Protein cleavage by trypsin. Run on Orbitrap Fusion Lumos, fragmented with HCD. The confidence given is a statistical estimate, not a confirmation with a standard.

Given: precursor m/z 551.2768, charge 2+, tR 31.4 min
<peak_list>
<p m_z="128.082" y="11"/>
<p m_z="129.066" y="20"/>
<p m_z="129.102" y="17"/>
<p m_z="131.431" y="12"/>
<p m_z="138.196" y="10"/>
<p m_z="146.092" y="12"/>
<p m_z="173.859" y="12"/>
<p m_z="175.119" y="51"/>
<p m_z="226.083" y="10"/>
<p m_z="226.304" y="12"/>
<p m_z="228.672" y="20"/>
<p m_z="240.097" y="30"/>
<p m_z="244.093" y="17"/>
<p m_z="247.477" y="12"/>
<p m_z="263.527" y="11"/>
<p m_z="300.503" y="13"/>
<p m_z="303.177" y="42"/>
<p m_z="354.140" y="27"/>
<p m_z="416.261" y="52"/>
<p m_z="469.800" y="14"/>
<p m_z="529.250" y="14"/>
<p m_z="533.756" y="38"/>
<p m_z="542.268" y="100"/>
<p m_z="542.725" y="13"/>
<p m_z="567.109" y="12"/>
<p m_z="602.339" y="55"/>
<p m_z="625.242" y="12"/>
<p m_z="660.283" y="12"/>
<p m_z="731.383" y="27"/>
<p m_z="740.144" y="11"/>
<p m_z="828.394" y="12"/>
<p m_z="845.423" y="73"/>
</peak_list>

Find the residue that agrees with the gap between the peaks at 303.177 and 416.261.
For a gap of 113.084, the match is leucine or isoleucine (L/I), with residue mass 113.084.

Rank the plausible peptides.
1. QQNEWLQR [99%]

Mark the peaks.
175.119 = y1 | 303.177 = y2 | 416.261 = y3 | 602.339 = y4 | 731.383 = y5 | 845.423 = y6 | 828.394 = y6-17 | 240.097 = b2-17 | 354.140 = b3-17 | 542.268 = precursor-18^2 | 226.083 = internal NE-18 | 244.093 = internal NE

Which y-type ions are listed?
y1, y2, y3, y4, y5 and y6.

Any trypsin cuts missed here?
No site was missed.

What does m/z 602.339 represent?
m/z 602.339 is labelled y4, which refers to the last 4 residues (WLQR), charge 1+.

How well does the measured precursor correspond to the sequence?
The m/z calculates to 551.2754, so the error is +2.5 ppm.